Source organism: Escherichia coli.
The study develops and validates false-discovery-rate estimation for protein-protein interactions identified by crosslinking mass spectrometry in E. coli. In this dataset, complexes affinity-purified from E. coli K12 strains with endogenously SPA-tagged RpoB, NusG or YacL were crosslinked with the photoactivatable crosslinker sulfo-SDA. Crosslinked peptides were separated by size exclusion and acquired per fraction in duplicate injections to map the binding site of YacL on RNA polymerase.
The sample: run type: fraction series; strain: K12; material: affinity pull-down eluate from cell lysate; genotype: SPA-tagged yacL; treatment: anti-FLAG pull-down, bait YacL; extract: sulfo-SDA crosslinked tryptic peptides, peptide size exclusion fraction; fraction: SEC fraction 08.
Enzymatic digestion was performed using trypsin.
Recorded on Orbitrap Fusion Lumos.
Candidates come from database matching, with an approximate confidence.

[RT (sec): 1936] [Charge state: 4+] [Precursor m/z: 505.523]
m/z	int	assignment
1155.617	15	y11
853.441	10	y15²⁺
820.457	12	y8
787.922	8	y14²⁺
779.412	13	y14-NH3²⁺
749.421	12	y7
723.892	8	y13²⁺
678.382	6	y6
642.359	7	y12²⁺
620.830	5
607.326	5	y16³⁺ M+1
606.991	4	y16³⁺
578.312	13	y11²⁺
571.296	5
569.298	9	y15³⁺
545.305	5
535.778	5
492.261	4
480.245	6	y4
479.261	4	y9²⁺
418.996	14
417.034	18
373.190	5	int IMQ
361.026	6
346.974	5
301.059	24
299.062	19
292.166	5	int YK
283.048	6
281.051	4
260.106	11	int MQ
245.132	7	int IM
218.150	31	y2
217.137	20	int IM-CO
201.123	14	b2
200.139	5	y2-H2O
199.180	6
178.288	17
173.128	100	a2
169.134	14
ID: SLIMQYKPTHAAVVFDAK
P(correct): 99%
Modified residues: none | Share of listed intensity explained: 68% | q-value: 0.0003 | Source protein: DNA polymerase I (polA, P00582) | Species: Escherichia coli | Stretches of unproven order: S1-L2, P8-T9, F15-D16, A17-K18